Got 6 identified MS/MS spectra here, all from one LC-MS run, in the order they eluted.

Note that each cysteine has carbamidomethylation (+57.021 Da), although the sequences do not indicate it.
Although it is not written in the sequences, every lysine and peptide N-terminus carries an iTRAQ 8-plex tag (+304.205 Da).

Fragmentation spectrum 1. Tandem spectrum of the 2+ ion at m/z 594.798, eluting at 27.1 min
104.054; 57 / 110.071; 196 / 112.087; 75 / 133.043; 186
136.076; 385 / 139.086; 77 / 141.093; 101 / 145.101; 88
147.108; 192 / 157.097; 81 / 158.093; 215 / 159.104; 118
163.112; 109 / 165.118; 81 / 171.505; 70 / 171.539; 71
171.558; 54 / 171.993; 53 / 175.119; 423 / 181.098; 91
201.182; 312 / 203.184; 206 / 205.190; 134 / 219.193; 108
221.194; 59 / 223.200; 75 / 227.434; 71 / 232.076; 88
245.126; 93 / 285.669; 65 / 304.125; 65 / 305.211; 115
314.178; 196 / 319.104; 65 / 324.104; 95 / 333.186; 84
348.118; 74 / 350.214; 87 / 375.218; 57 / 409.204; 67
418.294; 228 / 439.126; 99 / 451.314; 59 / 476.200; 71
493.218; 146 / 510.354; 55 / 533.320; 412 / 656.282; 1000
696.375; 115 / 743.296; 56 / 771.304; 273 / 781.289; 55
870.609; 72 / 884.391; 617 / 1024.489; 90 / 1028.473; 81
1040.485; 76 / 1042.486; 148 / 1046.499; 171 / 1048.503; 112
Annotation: imm. R-NH3 (112.087), imm. C(cam) (133.043), imm. Y (136.076), y1-NH3 (158.093), y1 (175.119), y2-NH3 (245.126), intact tag (305.211), internal CAS (319.104), y3 (333.186), b1 (418.294), internal DYC (439.126), y4 (493.218), b2 (533.320), y5 (656.282), b3 (696.375), y6 (771.304)
Putative peptide: IDYCASR
Estimated confidence: 95%
Modifications: only the fixed ones | Theoretical neutral mass: 1187.5912 Da | Bonds covered: 5 of 6 | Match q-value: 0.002 | Measured neutral mass: 1187.581 Da | Order not fixed by the main ion series: A5-S6

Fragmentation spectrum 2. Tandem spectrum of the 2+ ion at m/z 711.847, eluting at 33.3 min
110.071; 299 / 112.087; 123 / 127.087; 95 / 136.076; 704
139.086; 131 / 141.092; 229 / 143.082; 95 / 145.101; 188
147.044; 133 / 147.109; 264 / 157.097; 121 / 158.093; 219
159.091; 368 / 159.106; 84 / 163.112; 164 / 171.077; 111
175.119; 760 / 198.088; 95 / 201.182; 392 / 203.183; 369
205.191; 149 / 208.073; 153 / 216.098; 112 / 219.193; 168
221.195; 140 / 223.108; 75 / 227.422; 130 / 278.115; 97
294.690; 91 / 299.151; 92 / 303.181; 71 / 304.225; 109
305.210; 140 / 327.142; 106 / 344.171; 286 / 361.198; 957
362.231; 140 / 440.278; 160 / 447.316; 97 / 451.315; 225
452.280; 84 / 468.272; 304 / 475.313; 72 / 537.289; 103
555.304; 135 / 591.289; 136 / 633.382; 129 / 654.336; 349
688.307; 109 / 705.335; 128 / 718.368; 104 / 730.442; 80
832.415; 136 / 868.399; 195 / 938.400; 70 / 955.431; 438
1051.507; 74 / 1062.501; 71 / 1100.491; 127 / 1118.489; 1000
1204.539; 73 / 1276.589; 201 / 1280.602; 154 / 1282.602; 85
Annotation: imm. R-NH3 (112.087), imm. Y (136.076), y1-NH3 (158.093), imm. W (159.091), y1 (175.119), internal NT-H2O (198.088), internal NT (216.098), internal YN (278.115), y2-NH3 (344.171), y2 (361.198), a1 (440.278), b1 (468.272), b2-H2O (537.289), b2 (555.304), y4 (591.289), y5-NH3 (688.307), y5 (705.335), b3 (718.368), b4 (832.415), y6 (868.399), y7-NH3 (938.400), y7 (955.431), b6 (1062.501)
Putative peptide: YSYNTEWR
Estimated confidence: 99%
Modifications: only the fixed ones | Theoretical neutral mass: 1421.6882 Da | Bonds covered: 6 of 7 | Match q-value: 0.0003 | Measured neutral mass: 1421.679 Da | Order not fixed by the main ion series: T5-E6

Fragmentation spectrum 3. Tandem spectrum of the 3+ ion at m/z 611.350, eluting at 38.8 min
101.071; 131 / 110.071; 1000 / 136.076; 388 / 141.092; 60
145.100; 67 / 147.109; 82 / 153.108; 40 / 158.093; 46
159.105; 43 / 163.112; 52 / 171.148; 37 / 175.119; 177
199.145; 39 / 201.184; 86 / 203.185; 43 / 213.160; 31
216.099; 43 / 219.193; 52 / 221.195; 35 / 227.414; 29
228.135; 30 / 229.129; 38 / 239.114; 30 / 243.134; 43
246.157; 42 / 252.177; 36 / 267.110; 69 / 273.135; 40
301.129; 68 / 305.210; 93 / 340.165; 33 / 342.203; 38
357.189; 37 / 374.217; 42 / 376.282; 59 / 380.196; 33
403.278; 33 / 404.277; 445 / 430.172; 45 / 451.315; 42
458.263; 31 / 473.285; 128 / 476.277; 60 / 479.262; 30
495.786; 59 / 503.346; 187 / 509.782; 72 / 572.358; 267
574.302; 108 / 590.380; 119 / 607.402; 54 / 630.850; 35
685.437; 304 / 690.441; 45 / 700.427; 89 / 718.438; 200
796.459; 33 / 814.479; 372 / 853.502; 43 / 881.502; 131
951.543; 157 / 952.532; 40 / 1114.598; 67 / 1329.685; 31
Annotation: imm. Q (101.071), imm. H (110.071), imm. Y (136.076), y1-NH3 (158.093), internal VV-CO (171.148), y1 (175.119), internal VV (199.145), internal LV (213.160), internal SQ (216.099), internal VQ (228.135), y2-NH3 (229.129), internal HE-CO (239.114), internal EL (243.134), y2 (246.157), internal HE (267.110), internal YH-CO (273.135), internal YH (301.129), internal ELV (342.203), y3-NH3 (357.189), y3 (374.217), a1 (376.282), internal HEL (380.196), b1 (404.277), internal YHE (430.172), y4 (473.285), y8++ (476.277), internal HELV (479.262), b2 (503.346), b6++ (509.782), y5 (572.358), b7++ (574.302), b3 (590.380), b8++ (630.850), y6 (685.437), a4 (690.441), b4-H2O (700.427), b4 (718.438), y7-H2O (796.459), y7 (814.479), b5 (881.502), y8 (951.543), y9 (1114.598), y11 (1329.685)
Putative peptide: VVSQYHELVVQAR
Estimated confidence: 99%
Modifications: only the fixed ones | Theoretical neutral mass: 1831.0259 Da | Bonds covered: 12 of 12 | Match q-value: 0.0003 | Measured neutral mass: 1831.028 Da | Order not fixed by the main ion series: none

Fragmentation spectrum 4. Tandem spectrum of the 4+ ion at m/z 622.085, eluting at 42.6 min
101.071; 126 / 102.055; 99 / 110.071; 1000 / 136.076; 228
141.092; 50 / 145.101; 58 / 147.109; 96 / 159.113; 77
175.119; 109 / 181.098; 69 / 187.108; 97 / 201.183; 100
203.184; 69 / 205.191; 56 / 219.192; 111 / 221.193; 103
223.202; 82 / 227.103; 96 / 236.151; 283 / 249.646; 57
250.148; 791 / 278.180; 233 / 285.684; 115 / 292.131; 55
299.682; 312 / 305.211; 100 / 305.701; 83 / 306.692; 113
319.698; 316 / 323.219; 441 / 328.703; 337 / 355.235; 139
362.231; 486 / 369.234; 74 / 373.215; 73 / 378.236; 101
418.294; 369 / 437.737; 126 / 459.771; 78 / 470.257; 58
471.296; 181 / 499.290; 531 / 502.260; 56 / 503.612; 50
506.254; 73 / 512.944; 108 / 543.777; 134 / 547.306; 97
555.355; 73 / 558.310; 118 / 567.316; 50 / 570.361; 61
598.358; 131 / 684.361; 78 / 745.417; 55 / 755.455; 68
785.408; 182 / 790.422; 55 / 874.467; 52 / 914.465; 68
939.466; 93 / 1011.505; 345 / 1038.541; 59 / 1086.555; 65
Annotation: imm. Q (101.071), imm. E (102.055), imm. H (110.071), imm. Y (136.076), y1 (175.119), b2++ (278.180), intact tag (305.211), b3-H2O++ (319.698), b3++ (328.703), b4-H2O++ (369.234), b4++ (378.236), b1 (418.294), b5++ (459.771), y8++ (506.254), y4 (547.306), b2 (555.355), b7-H2O++ (558.310), b7++ (567.316), y5 (684.361), y6 (785.408), y7 (914.465), y8 (1011.505)
Putative peptide: LHTVYQSVELPETHQMLR
Estimated confidence: 99%
Modifications: only the fixed ones | Theoretical neutral mass: 2484.3102 Da | Bonds covered: 12 of 17 | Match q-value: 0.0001 | Measured neutral mass: 2484.311 Da | Order not fixed by the main ion series: Q6-S7, V8-L10, Q15-L17

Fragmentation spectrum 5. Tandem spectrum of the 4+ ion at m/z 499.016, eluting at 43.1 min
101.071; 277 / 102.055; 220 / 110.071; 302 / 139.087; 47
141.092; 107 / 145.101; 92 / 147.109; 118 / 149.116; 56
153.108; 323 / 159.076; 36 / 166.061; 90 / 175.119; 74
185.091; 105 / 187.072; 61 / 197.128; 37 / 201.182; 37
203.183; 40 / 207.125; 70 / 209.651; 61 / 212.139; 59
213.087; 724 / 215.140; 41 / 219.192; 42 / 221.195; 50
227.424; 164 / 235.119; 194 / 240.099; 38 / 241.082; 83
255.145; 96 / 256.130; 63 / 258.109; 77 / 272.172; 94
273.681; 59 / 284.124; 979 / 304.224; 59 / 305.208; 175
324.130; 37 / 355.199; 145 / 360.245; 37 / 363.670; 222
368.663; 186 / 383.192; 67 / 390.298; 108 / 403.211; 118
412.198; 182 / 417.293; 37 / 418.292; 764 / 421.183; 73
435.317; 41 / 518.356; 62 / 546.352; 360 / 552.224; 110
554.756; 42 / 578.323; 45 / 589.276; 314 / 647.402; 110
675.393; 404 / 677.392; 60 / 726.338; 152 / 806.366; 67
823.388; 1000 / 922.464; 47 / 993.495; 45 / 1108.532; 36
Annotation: imm. Q (101.071), imm. E (102.055), imm. H (110.071), internal DA-CO (159.076), y1 (175.119), internal PD-CO (185.091), internal DA (187.072), internal VP (197.128), internal PH-CO (207.125), internal PD (213.087), internal PH (235.119), internal QE-H2O (240.099), y2-NH3 (255.145), internal QE (258.109), y2 (272.172), internal PDA (284.124), internal HGE (324.130), y6++ (363.670), internal PDAV (383.192), a1 (390.298), y3 (403.211), y7++ (412.198), b1 (418.292), internal PHGE (421.183), a2 (518.356), b2 (546.352), internal PHGEM (552.224), y10++ (554.756), y5 (589.276), a3 (647.402), b3 (675.393), y6 (726.338), y7-NH3 (806.366), y7 (823.388), y8 (922.464), y9 (993.495), y10 (1108.532)
Putative peptide: LQELPDAVPHGEMPR
Estimated confidence: 99%
Modifications: only the fixed ones | Theoretical neutral mass: 1992.0406 Da | Bonds covered: 12 of 14 | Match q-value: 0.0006 | Measured neutral mass: 1992.035 Da | Order not fixed by the main ion series: L4-P5, G11-E12

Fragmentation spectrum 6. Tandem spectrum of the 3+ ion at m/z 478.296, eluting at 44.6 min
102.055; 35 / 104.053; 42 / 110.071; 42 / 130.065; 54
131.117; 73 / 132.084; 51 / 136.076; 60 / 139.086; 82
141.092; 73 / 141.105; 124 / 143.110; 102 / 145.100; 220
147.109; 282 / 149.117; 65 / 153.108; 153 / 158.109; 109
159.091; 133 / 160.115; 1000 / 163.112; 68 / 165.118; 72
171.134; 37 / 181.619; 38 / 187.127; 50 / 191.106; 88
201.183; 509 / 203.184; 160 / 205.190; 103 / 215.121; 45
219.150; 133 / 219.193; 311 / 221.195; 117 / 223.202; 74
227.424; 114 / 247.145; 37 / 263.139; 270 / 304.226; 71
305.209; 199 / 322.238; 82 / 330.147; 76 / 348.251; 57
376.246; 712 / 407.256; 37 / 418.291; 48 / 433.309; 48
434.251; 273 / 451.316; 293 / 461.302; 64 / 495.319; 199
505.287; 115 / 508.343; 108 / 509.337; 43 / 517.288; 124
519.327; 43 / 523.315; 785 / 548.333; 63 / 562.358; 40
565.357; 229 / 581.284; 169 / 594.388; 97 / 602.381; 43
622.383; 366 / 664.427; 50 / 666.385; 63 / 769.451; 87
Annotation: intact tag (305.209), a1 (348.251), b1 (376.246), y1 (451.316), a2 (495.319), b2 (523.315), y2-NH3 (548.333), y2 (565.357), a3 (594.388), b3 (622.383), y3 (664.427), b4 (769.451)
Putative peptide: AFVFVNK
Estimated confidence: 98%
Modifications: only the fixed ones | Theoretical neutral mass: 1431.8699 Da | Bonds covered: 6 of 6 | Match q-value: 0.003 | Measured neutral mass: 1431.866 Da | Order not fixed by the main ion series: none

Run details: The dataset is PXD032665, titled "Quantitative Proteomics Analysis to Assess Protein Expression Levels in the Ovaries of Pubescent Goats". Sample: Capra hircus. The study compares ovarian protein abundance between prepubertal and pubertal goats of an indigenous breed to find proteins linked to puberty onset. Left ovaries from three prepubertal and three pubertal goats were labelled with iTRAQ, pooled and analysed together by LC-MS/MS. Experimental condition: strain: Anhui white goat; material: ovary; itraq mix: prepubertal and pubertal ovaries. The enzyme used for digestion was trypsin. Instrument used: Q Exactive HF.